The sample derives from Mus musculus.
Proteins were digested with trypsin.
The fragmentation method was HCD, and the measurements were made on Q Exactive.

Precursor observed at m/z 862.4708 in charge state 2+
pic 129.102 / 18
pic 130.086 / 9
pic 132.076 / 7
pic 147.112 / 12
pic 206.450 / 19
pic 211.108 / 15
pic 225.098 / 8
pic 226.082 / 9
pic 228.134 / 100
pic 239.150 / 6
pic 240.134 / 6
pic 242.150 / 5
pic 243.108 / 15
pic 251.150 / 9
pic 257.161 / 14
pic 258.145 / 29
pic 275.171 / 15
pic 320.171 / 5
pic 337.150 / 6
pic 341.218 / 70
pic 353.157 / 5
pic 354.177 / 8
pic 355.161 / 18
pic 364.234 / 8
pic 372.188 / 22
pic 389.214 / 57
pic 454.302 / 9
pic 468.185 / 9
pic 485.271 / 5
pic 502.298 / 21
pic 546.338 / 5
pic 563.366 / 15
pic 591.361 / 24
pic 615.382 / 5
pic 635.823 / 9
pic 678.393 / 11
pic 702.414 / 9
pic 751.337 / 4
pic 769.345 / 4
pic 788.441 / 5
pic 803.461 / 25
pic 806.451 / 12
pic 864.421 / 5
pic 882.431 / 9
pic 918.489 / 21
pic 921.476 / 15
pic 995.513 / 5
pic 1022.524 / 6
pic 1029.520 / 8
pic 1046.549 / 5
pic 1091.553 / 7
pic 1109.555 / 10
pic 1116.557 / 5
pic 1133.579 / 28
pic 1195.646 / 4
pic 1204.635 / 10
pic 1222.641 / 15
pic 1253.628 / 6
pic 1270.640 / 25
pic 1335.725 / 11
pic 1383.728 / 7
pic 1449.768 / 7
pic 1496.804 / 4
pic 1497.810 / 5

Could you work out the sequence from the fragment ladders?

The 2+ precursor at m/z 862.4708 corresponds to a neutral mass of 1722.927 Da.

Starting from water plus a proton (19.018), the y series reads from the C-terminus:
y1 147.112: +128.094 = K
y2 275.171: +128.059 = Q
y3 389.214: +114.043 = N
y4 502.298: +113.084 = L/I
y5 615.382: +113.084 = L/I
y6 702.414: +87.032 = S
y7 803.461: +101.047 = T
y8 918.489: +115.028 = perhaps D
y9 1046.549: +128.060 = Q
y10 1133.579: +87.030 = S
y11 1270.640: +137.061 = H
y12 1383.728: +113.088 = L/I
y13 1496.804: +113.076 = L/I
Subtract the last y ion from the whole peptide (MH+): 227.13 = maybe A + R, or L/I + N, or Q + V; order not shown

The b-ion series, read from the N-terminus, with a start of 1.007 (one proton):
b2 228.134: +227.127 = maybe A + R, or L/I + N, or Q + V; order not shown
b3 341.218: +113.084 = L/I
b4 454.302: +113.084 = L/I
b5 591.361: +137.059 = H
b6 678.393: +87.032 = S
b7 806.451: +128.058 = Q
b8 921.476: +115.025 = perhaps D
b9 1022.524: +101.048 = T
b10 1109.555: +87.031 = S
b11 1222.641: +113.086 = L/I
b12 1335.725: +113.084 = L/I
b13 1449.768: +114.043 = N
Going from the last b ion to the whole peptide (MH+ minus water): 256.16 = maybe K + Q; order not shown

From these steps alone: <gap 227.127>LLHSQ<gap 115.025>TSLLNQK. Read L as L or I.

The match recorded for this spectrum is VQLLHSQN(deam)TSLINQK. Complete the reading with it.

227.127 Da is VQ, whose residues add up to 227.127.
115.025 Da is N(deam), whose residues add up to 115.027.
The whole peptide comes to 1722.926 Da, against 1722.927 measured.

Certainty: confident
Peak labels:
147.112: y1
275.171: y2
389.214: y3
502.298: y4
615.382: y5
702.414: y6
803.461: y7
918.489: y8
1046.549: y9
1133.579: y10
1270.640: y11
635.823: y11^2
1383.728: y12
1496.804: y13
228.134: b2
341.218: b3
454.302: b4
591.361: b5
678.393: b6
806.451: b7
921.476: b8
1022.524: b9
1109.555: b10
1222.641: b11
1335.725: b12
1449.768: b13
129.102: y1-H2O
130.086: y1-NH3
257.161: y2-H2O
258.145: y2-NH3
372.188: y3-NH3
485.271: y4-NH3
1029.520: y9-NH3
1116.557: y10-NH3
211.108: b2-NH3
788.441: b7-H2O
1091.553: b10-H2O
1204.635: b11-H2O
563.366: a5
225.098: int. HS
242.150: int. QL
243.108: int. NQ
251.150: int. LH
353.157: int. HSQ
364.234: int. LLH
468.185: int. HSQN(deam)
1497.810: y13 isotope